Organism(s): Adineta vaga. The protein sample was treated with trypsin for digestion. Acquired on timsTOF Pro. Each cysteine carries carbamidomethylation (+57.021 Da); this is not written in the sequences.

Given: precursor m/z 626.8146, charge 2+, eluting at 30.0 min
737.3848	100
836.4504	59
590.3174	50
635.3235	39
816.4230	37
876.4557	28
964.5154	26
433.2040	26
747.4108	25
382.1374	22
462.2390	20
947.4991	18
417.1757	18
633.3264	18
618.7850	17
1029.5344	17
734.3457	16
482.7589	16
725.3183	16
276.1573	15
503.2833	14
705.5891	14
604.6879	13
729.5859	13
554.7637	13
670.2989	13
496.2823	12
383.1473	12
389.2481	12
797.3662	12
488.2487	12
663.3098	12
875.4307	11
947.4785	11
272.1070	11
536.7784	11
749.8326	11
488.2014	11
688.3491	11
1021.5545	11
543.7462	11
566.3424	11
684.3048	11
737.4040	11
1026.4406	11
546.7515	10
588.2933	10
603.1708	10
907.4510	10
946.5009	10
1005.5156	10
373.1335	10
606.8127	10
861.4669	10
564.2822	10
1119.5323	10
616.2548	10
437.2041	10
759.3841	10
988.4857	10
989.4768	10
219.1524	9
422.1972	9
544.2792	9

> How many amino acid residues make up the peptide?
The peptide is 12 residues long.

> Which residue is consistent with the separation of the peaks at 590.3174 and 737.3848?
Subtraction gives 147.0674, which matches the residue mass of phenylalanine (F) (147.0684).

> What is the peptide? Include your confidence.
* SGGSQVFSNIEK (99%)

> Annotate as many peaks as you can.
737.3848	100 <y6>
836.4504	59 <y7>
590.3174	50 <y5>
635.3235	39 <?>
816.4230	37 <?>
876.4557	28 <?>
964.5154	26 <y8>
433.2040	26 <?>
747.4108	25 <?>
382.1374	22 <?>
462.2390	20 <internal SQVF>
947.4991	18 <?>
417.1757	18 <b5>
633.3264	18 <?>
618.7850	17 <?>
1029.5344	17 <?>
734.3457	16 <?>
482.7589	16 <y8++>
725.3183	16 <?>
276.1573	15 <y2>
503.2833	14 <y4>
705.5891	14 <?>
604.6879	13 <?>
729.5859	13 <?>
554.7637	13 <?>
670.2989	13 <?>
496.2823	12 <?>
383.1473	12 <?>
389.2481	12 <?>
797.3662	12 <?>
488.2487	12 <?>
663.3098	12 <b7>
875.4307	11 <?>
947.4785	11 <y8-NH3>
272.1070	11 <?>
536.7784	11 <?>
749.8326	11 <?>
488.2014	11 <?>
688.3491	11 <?>
1021.5545	11 <?>
543.7462	11 <?>
566.3424	11 <?>
684.3048	11 <?>
737.4040	11 <?>
1026.4406	11 <?>
546.7515	10 <?>
588.2933	10 <?>
603.1708	10 <?>
907.4510	10 <?>
946.5009	10 <y8-H2O>
1005.5156	10 <?>
373.1335	10 <?>
606.8127	10 <?>
861.4669	10 <?>
564.2822	10 <?>
1119.5323	10 <?>
616.2548	10 <?>
437.2041	10 <?>
759.3841	10 <?>
988.4857	10 <?>
989.4768	10 <?>
219.1524	9 <?>
422.1972	9 <?>
544.2792	9 <?>

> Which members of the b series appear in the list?
b5 and b7.

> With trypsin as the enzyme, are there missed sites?
The peptide contains none.

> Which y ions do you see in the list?
y2, y4, y5, y6, y7 and y8.

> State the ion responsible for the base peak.
The peak at m/z 737.3848 is assigned to y6, which represents the last 6 residues (FSNIEK), charge 1+.